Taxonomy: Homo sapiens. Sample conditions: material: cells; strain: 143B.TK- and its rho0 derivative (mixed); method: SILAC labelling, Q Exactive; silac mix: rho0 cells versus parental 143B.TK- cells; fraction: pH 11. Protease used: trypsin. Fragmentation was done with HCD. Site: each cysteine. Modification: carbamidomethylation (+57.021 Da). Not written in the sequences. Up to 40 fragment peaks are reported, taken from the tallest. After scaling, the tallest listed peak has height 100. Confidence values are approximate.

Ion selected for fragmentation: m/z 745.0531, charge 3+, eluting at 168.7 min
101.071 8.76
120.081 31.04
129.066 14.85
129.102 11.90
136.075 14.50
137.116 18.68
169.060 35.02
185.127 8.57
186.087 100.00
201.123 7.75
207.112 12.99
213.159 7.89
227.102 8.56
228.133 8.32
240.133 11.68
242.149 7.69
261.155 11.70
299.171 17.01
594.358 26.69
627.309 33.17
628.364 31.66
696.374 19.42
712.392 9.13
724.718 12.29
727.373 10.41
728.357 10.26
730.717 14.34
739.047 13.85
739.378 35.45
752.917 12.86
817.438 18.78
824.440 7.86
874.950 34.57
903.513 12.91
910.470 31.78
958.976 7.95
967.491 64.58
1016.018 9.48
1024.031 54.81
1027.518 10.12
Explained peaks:
Q immonium	101.071
F immonium	120.081
y1-H2O	129.102
b2-NH3	169.060
b2	186.087
int(IS)	201.123
int(LN)	228.133
int(QL)	242.149
y2	261.155
b3	299.171
y12++	696.374
prec-NH3+++	739.047
y6	739.378
y13++	752.917
y14++	817.438
y15++	874.950
y16++	910.470
y17-NH3++	958.976
y17++	967.491
y18++	1024.031
Call: GQLNADEISLRPAQSFLMNK picked at isotope +1
Estimated probability: 0.90
Modifications: none; Bonds covered: 9 of 19; From protein: Eukaryotic translation initiation factor 4 gamma 2 (EIF4G2, P78344); Protein positions: 465-484; Organism: Homo sapiens